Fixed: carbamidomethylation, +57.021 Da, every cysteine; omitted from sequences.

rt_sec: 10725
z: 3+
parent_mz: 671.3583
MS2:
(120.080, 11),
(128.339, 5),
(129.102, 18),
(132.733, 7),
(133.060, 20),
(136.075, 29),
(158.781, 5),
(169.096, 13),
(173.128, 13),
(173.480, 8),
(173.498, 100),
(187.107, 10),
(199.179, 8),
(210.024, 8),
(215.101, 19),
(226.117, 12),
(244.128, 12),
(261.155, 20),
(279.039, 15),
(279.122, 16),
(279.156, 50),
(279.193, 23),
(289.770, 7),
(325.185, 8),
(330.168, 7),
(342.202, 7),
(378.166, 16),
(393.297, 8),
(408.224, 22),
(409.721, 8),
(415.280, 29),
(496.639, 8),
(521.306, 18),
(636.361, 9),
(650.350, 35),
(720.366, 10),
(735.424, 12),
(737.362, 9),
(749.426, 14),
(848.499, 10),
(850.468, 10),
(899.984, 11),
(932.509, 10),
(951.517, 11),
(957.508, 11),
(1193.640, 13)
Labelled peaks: 261.155 y(2) +NK, 408.224 y(3) +F, 521.306 y(4) +I, 650.350 y(5) +E, 749.426 y(6) +V, 850.468 y(7) +T, 951.517 y(8) +T, 1193.640 y(10) +LE, 215.101 b(2) +VD, 378.166 b(3) +Y, 720.366 b(6) +VDK, 932.509 b(8) +VL, 129.102 y(1)-H2O, 244.128 y(2)-NH3, 187.107 a(2), 330.168 int TVE, 342.202 int VLE, 120.080 immonium F, 136.075 immonium Y
Assignment: VDYVDKVLETTVEIFNK 0.99
Modified residues: none
Elemental formula: C92H146N20O30
Precursor mass error: +0.8 ppm
Bonds covered: 12 of 16
Protein match: Vacuolar protein sorting-associated protein 35 (Vps35, Q9EQH3)
Position in protein: 366-382
Precursor neutral mass: 2011.053 Da
Order not shown by the fragments: V1-D2, V4-K6, N16-K17

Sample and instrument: Biological source: Mus musculus. The study asks why tumor-associated macrophages cross-present antigens poorly, linking this to hyperactive lysosomal cysteine protease activity, and tests a lysosome-targeted DNA nanodevice (E64-DNA) that inhibits these proteases in mouse tumor models. Proteomics compared whole-cell lysates of M1 and M2 bone marrow-derived macrophages and sorted M1-like and M2-like tumor-associated macrophages. enzyme=trypsin. Fragmentation was carried out by HCD, with Orbitrap Fusion Lumos as the instrument.